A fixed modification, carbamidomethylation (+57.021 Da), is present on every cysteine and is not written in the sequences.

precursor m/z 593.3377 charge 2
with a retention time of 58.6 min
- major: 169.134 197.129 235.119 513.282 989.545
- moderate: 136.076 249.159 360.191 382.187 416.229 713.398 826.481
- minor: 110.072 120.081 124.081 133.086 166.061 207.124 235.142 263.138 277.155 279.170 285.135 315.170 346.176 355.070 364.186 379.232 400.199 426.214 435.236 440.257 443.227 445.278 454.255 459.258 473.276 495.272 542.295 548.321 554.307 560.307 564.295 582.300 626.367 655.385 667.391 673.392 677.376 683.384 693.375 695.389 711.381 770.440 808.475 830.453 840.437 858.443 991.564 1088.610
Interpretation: PVYISLPHFL
P(correct): 99%
Close rivals: none
Chemical formula: C60H88N12O13 | Theoretical neutral mass: 1184.6594 Da | Error: +1.2 ppm | Explained intensity: 88% | Source protein: Platelet glycoprotein 4 (CD36, P16671) | Precursor neutral mass: 1184.661 Da | Stretches of unproven order: F9-L10
Interpreted peaks:
* 169.134 = a2
* 513.282 = y4
* 197.129 = b2
* 235.119 = internal PH
* 989.545 = y8
* 360.191 = b3
* 713.398 = y6
* 826.481 = y7
* 416.229 = y3
* 249.159 = internal YI-CO
* 136.076 = Y immonium
* 382.187 = internal PHF
* 110.072 = H immonium
* 207.124 = internal PH-CO
* 120.081 = F immonium
* 495.272 = y8++
* 435.236 = internal SLPH
* 279.170 = y2
* 542.295 = b5-H2O
* 1088.610 = y9
* 454.255 = b8++
* 655.385 = b6-H2O
* 626.367 = y5
* 445.278 = a4
* 364.186 = internal YIS
* 673.392 = b6
* 695.389 = y6-H2O
* 473.276 = b4
* 285.135 = internal HF
* 277.155 = internal YI
* 770.440 = b7
* 263.138 = internal VY
* 235.142 = internal VY-CO
* 346.176 = internal YIS-H2O
* 560.307 = b5
* 808.475 = y7-H2O

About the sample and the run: Sample species: Homo sapiens. Precursors were fragmented using HCD.